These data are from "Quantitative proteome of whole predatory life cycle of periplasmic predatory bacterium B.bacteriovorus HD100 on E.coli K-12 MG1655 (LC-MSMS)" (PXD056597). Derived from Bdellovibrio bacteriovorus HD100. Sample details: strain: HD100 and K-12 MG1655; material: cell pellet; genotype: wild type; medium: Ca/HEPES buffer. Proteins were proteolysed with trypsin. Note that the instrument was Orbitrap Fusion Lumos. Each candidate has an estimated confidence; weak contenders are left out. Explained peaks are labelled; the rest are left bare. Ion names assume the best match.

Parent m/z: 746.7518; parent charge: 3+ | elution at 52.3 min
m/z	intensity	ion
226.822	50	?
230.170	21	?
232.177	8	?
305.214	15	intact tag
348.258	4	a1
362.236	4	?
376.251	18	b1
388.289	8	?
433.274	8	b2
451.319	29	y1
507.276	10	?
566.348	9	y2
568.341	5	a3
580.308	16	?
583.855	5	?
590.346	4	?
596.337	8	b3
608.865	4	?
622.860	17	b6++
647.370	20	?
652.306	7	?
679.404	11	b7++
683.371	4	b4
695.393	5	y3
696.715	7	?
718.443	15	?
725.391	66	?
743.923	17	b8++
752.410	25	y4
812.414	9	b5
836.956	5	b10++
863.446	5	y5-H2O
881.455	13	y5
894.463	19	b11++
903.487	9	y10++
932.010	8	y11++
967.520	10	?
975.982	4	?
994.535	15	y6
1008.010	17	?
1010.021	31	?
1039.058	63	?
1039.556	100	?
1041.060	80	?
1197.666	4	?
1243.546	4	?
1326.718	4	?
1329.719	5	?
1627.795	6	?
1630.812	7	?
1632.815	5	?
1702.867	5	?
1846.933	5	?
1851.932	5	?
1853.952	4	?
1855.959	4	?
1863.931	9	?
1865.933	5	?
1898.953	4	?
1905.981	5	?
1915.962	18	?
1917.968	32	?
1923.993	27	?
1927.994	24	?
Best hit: [TMTpro]-AGYSEK[TMTpro]LEGEDK[TMTpro]
Probability: 99%
Formula: C80[13C]21H163N17[15N]6O32; Monoisotopic mass: 2237.2361 Da; Intensity explained: 26%; Cleavages seen: 11 of 11; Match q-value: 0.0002; Source protein: Component of the Tol biopolymer transport system (Bd2053, Q6MLF8); Residues: 202-213; Order taken from the database: none